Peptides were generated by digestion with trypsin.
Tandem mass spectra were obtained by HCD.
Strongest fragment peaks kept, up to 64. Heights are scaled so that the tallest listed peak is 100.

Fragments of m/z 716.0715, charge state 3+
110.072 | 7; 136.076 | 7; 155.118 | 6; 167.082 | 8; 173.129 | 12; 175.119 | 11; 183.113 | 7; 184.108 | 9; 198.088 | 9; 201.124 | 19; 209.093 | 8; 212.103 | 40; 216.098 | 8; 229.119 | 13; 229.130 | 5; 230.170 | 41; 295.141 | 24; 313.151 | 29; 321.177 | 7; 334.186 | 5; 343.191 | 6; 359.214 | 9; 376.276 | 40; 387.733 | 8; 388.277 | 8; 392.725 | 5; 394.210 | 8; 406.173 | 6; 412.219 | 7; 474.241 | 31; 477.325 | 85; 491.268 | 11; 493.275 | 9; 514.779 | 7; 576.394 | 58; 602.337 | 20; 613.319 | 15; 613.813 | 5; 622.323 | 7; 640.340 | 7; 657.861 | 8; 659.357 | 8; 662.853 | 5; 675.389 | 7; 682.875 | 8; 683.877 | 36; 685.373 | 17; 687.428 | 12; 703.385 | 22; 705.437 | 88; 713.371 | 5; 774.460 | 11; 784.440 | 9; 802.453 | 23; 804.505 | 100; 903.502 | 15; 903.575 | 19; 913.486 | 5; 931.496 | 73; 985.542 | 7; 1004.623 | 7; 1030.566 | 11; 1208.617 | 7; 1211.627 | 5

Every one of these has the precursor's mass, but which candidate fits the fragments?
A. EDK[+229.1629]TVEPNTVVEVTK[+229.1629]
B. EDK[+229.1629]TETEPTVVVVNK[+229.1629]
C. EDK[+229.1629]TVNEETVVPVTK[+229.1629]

A, sequence EDK[+229.1629]TVEPNTVVEVTK[+229.1629].

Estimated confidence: firm, 99%
Marked peaks:
y1 +K[+229.1629]: 376.276
y2 +T: 477.325
y3 +V: 576.394
y4 +E: 705.437
y5 +V: 804.505
y6 +V: 903.575
y7 +T: 1004.623
b3 +EDK[+229.1629]: 602.337
b4 +T: 703.385
b5 +V: 802.453
b6 +E: 931.496
b7++ +P: 514.779
b9++ +NT: 622.323
y4-H2O: 687.428
b4-H2O: 685.373
b4-H2O++: 343.191
b5-H2O: 784.440
b5-H2O++: 392.725
b6-H2O: 913.486
b9-H2O++: 613.319
b9-NH3++: 613.813
b10-H2O++: 662.853
a4: 675.389
a5: 774.460
a6: 903.502
int(TV-CO): 173.129
int(TV-H2O): 183.113
int(PN-CO): 184.108
int(NT-H2O): 198.088
int(TV): 201.124
int(PN): 212.103
int(NT): 216.098
int(VE): 229.119
int(PNT-H2O): 295.141
int(PNT): 313.151
int(PNTV): 412.219
intact tag: 230.170